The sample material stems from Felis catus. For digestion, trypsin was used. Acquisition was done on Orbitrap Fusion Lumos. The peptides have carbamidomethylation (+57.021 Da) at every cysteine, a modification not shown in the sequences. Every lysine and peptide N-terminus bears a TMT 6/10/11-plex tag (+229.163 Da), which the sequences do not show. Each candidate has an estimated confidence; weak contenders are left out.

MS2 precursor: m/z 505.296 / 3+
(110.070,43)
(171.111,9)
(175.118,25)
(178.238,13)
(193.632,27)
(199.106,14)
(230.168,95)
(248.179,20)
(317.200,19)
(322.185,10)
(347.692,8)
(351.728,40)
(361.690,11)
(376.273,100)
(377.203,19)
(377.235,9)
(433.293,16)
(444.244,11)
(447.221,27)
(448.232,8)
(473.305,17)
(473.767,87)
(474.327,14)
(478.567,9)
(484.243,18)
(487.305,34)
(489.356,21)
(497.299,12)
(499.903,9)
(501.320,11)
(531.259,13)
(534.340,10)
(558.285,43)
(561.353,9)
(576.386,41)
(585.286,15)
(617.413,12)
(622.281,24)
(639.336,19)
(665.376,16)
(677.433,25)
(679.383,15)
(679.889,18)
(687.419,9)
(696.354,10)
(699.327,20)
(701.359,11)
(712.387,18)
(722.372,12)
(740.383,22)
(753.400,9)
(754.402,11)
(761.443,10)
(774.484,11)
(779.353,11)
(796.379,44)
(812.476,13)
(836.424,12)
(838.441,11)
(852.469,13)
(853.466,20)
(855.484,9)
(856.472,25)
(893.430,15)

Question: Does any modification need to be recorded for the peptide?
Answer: No.

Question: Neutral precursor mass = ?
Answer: 1512.866 Da, where the mass equals 3 times (m/z − 1.00728).

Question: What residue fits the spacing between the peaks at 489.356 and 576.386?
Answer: Taking the difference yields 87.030, in agreement with serine (S), residue mass 87.032.

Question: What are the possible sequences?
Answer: HSAGGTPTSIK, 0.99

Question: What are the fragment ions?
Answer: 110.070: immonium H; 230.168: tag ion; 361.690: b6-H2O^2; 376.273: y1; 489.356: y2; 497.299: a3; 576.386: y3; 639.336: b5; 677.433: y4; 712.387: a6; 722.372: b6-H2O; 740.383: b6; 774.484: y5

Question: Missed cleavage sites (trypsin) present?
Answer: No, none.

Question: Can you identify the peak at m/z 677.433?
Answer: m/z 677.433 is due to y4, that is, the last 4 residues (TSIK), charge 1+.